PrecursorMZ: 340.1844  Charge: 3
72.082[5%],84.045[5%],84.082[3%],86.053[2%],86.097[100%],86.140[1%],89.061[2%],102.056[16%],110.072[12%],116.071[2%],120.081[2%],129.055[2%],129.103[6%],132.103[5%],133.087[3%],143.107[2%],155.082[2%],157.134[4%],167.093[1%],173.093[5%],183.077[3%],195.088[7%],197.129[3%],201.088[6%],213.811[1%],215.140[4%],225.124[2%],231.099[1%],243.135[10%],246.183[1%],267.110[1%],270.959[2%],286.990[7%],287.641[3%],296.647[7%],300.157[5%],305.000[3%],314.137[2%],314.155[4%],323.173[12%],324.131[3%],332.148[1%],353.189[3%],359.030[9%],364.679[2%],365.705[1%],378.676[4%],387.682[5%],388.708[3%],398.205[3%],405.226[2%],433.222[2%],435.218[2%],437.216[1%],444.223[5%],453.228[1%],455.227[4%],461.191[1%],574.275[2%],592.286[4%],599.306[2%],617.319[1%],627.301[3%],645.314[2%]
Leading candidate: IEALHGHEL [high]
Modified residues: none
Calculated monoisotopic mass: 1017.5243 Da
Matched intensity: 67%
Bond coverage: 7 of 8
Source protein: RNA-binding protein 14 (RBM14, Q96PK6)
Location: 52-60
Measured neutral mass: 1017.531 Da
Order taken from the database: H7-E8
Peak labels:
immonium E-H2O	84.045
immonium L/I	86.097
immonium E	102.056
immonium H	110.072
y1+	132.103
int HG-CO	167.093
int EA-CO	173.093
int EA-H2O	183.077
int HG	195.088
int EA	201.088
a2+	215.140
b2-H2O+	225.124
b2+	243.135
int HE	267.110
y5-H2O++	287.641
y5++	296.647
int GHE	324.131
int HGH	332.148
y6++	353.189
y7++	388.708
y3+	398.205
b8-H2O++	435.218
y4-H2O+	437.216
b8++	444.223
y8++	453.228
y4+	455.227
int HGHE	461.191
y5-H2O+	574.275
y5+	592.286

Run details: This sample is of Homo sapiens origin. Sample conditions: strain: HAP1; material: cultured cells; extract: HLA class I immunopeptides (W6/32 immunoprecipitation). The peptides went into the measurement without being digested by a protease. MS2 spectra: HCD, acquired on Q Exactive HF.